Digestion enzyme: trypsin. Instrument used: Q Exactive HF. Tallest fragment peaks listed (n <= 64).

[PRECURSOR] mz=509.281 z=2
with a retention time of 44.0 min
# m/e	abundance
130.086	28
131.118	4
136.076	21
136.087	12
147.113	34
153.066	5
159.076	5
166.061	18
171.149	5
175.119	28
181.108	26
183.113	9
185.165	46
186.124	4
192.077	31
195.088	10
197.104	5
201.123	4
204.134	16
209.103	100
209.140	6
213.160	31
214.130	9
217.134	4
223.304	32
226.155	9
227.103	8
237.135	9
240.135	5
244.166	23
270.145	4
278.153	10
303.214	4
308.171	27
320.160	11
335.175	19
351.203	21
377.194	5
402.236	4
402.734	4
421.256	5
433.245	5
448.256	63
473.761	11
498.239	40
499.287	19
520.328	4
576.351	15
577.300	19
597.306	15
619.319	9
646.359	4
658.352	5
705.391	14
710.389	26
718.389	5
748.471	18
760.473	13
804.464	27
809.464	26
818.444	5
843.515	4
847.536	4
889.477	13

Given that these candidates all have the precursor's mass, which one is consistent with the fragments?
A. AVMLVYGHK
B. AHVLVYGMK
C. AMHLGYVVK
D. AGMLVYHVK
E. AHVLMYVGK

Option B. b and y ions with a match: 2 for A, 12 for B, 2 for C, 2 for D and 9 for E.

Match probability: 0.99
Assignments: [(130.086, "y1-NH3"), (136.076, "Imm-Y"), (147.113, "y1"), (181.108, "a2"), (209.103, "b2"), (278.153, "y2"), (308.171, "b3"), (320.160, "int VYG"), (335.175, "y3"), (421.256, "b4"), (433.245, "int LVYG"), (473.761, "y8^2"), (498.239, "y4"), (520.328, "b5"), (597.306, "y5"), (710.389, "y6"), (809.464, "y7")]
Probable co-eluting peptide: IVVEKPFGK, charge 2, m/z 508.81; its peaks: y2 204.134, b2 213.160, y3 351.203, y4 448.256, y5 576.351, y6 705.391, y7 804.464